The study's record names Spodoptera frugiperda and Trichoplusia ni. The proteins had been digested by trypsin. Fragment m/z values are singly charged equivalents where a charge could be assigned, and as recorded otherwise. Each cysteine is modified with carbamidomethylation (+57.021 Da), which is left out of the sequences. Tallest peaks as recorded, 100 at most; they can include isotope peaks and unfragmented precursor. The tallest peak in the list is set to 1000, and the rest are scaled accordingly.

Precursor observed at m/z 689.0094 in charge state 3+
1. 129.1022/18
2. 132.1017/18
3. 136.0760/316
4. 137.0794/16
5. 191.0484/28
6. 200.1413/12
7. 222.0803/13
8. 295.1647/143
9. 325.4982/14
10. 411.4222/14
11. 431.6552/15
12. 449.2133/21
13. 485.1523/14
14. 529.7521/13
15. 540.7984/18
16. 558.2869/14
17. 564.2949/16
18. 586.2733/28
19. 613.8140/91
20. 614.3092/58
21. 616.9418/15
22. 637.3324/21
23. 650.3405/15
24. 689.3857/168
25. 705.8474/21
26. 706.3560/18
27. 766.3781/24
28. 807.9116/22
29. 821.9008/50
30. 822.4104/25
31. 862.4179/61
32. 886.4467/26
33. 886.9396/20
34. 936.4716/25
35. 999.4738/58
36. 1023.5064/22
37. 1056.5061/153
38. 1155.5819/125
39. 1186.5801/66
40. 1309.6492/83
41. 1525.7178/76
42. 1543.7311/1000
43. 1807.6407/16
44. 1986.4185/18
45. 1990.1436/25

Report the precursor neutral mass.
Subtract 1.00728 from the m/z and multiply the result by 3: 2064.006 Da.

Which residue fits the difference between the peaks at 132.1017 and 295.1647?
Taking the difference yields 163.0630, in agreement with tyrosine (Y), residue mass 163.0633.

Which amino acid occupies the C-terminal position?
Leucine or isoleucine (L/I).

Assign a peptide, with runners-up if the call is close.
(-17.03)-QLSHHYLHGVATTDVQYL
Confidence in the match: high
Close rivals: none

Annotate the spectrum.
ion	m/z
b14	1543.7311
immonium Y	136.0760
b9	1056.5061
y2	295.1647
b11^2+	613.8140
b12-H2O	1309.6492
b14-H2O	1525.7178
y11-NH3	1186.5801
b7	862.4179
b8	999.4738
b15^2+	821.9008
b5	586.2733
b4	449.2133
b13-H2O^2+	705.8474
y1	132.1017
immonium Y M+1	137.0794

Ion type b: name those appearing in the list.
b4, b5, b7, b8, b9, b11, b14 and b15.

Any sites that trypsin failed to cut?
None present.

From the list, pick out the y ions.
y1 and y2.

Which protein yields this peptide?
Uncharacterized protein LOC113495595 isoform X1 (LOC113495595, A0A7E5VPD6, Trichoplusia ni), residues 248 to 265.